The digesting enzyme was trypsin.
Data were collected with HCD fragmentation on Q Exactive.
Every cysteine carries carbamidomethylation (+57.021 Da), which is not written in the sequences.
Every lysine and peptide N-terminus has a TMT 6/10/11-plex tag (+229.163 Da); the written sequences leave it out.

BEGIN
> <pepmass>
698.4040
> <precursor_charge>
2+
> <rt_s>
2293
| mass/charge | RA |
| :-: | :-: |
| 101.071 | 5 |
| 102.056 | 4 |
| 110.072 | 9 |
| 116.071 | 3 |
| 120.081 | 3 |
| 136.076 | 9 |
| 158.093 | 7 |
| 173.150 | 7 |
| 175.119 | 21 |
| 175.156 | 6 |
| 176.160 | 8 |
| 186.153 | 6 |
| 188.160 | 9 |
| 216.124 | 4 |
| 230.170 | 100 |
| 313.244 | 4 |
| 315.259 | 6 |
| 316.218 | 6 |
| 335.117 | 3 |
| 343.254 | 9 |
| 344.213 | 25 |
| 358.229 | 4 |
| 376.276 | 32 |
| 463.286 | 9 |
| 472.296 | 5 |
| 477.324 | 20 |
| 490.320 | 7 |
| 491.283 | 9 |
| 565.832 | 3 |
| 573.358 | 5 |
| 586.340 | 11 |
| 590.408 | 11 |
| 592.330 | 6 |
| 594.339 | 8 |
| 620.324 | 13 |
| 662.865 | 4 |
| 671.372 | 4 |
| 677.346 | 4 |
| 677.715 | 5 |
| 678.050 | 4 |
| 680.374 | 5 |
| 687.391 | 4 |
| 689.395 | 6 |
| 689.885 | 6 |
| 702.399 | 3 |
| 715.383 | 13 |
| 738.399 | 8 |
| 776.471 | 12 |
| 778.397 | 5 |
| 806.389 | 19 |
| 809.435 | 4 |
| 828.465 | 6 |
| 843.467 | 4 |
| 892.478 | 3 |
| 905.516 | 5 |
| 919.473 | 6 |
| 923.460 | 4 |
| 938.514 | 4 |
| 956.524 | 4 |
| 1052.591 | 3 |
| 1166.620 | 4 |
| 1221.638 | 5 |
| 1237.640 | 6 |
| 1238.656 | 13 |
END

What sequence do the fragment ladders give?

A precursor at m/z 698.4040 with charge 2+ means a neutral mass of 1394.793 Da.

Series: y; read from: C-terminus; start: water plus a proton (19.018):
y1 376.276: +357.258 = K(+229.16)
y2 477.324: +101.048 = T
y3 590.408: +113.084 = L/I
y? 776.471: +186.063 = a gap that may be W, or A + D, or E + G (this step gives no order)
y? 905.516: +129.045 = E
y? 1052.591: +147.075 = F
Gap from the last y ion to MH+: 343.21 = N with the terminal +229.16

b series | from N-terminus | start H+ (1.007):
b1 344.213: +343.206 = N with the terminal +229.16
b2 491.283: +147.070 = F
b3 620.324: +129.041 = E
b4 677.346: +57.022 = G
b5 806.389: +129.043 = E
b6 919.473: +113.084 = L/I
Delta mass, final b ion to full peptide (MH+ minus water): 458.32 = a gap that may be K(+229.16) + T (this step gives no order)

The peptide matched here is NFEGEITK; its mass is calculated as 1394.781 Da. The steps do not tell L from I, so the letters chosen there are not shown by the ladders.

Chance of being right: 90%
Peak assignments: 230.17 is whole tag, 376.28 is y1, 344.21 is b1, 477.32 is y2, 806.39 is b5, 620.32 is b3, 776.47 is y5, 590.41 is y3, 491.28 is b2, 463.29 is a2, 316.22 is a1, 592.33 is a3, 689.40 is precursor-H2O^2+, 689.89 is precursor-NH3^2+, 919.47 is b6, 778.40 is a5, 905.52 is y6, 677.35 is b4, 102.06 is imm. E, 120.08 is imm. F, 1052.59 is y7